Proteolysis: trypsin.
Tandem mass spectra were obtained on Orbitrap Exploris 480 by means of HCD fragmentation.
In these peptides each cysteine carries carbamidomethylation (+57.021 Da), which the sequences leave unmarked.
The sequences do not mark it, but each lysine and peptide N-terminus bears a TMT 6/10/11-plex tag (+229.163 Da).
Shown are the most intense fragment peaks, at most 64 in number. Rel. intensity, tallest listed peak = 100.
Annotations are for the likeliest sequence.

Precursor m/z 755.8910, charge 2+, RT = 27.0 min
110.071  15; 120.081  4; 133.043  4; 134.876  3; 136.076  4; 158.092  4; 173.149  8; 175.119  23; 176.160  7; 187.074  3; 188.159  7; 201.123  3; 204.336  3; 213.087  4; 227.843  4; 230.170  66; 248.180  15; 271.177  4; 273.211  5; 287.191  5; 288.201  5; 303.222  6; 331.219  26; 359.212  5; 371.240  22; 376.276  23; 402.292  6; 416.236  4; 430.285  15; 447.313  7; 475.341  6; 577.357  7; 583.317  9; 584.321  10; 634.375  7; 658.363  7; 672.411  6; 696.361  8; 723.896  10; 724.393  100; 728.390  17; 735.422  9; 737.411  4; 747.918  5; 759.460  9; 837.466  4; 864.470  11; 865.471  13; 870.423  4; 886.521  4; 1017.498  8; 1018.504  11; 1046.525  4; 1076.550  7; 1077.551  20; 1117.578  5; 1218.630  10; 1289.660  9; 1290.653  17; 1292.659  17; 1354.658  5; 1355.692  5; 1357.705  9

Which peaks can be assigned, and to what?
ion	m/z
y1 +R	175.119
y2 +I	288.201
b1 +T	331.219
b2 +V	430.285
b3 +F	577.357
b4 +G	634.375
b5 +T	735.422
b6 +E	864.470
b8 +PD	1076.550
y1-NH3	158.092
y2-NH3	271.177
y3-CH4SO	371.240
y5-CH4SO	583.317
y9-CH4SO	1017.498
a1	303.222
a2	402.292
precursor-CH4SO++	723.896
Imm-F	120.081
whole tag	230.170

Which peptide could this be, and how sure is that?
1. TVFGTEPDM[Oxidation]IR, probability 0.99